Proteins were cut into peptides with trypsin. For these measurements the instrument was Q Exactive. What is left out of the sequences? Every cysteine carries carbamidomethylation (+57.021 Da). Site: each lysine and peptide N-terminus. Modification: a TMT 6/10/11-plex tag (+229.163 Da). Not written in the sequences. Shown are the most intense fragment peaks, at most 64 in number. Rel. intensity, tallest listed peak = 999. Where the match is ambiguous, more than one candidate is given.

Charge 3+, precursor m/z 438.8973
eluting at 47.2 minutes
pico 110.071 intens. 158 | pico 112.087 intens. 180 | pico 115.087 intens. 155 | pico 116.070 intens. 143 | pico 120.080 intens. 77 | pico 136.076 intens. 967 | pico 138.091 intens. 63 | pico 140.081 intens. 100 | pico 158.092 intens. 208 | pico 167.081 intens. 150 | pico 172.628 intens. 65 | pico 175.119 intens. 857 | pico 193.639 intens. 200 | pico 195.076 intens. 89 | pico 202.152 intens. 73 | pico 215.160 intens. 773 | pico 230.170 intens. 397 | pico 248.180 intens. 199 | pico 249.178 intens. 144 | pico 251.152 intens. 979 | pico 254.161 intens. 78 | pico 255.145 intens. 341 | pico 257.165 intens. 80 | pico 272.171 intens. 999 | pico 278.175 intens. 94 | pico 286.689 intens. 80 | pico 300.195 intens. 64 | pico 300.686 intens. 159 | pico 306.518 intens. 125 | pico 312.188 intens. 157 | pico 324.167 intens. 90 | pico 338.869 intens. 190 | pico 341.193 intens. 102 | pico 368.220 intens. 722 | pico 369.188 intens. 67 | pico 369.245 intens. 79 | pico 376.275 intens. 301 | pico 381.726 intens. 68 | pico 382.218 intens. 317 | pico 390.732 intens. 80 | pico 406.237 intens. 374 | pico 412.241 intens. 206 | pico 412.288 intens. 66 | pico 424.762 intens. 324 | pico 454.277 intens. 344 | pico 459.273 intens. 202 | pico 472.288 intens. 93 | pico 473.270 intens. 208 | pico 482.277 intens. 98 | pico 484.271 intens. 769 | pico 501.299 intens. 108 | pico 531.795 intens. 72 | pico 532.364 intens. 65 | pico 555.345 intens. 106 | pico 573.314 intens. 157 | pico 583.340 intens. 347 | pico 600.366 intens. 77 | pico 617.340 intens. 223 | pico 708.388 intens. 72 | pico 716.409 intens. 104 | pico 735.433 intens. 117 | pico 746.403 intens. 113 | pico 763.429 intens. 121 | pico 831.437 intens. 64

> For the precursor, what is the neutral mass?
1313.670 Da, the result of (m/z minus 1.00728) times 3.

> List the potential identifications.
RDVYLS[Phospho]PR - 99%

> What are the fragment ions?
* 112.09 = imm R-NH3
* 136.08 = imm Y
* 158.09 = y1-NH3
* 175.12 = y1
* 193.64 = b1^2+
* 230.17 = intact tag
* 251.15 = b2^2+
* 254.16 = y2-H2O
* 255.15 = y2-NH3
* 272.17 = y2
* 300.69 = b3^2+
* 341.19 = y3-H3PO4
* 382.22 = b4^2+
* 406.24 = prec-H3PO4^3+
* 454.28 = y4-H3PO4
* 473.27 = b6-H3PO4^2+
* 484.27 = b2-NH3
* 501.30 = b2
* 583.34 = b3-NH3
* 600.37 = b3
* 617.34 = y5-H3PO4
* 716.41 = y6-H3PO4
* 735.43 = a4
* 746.40 = b4-NH3
* 763.43 = b4
* 831.44 = y7-H3PO4

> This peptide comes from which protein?
RNA-binding motif protein, X chromosome (RBMX, P38159), residues 203 to 210 (shared; other genes: 1).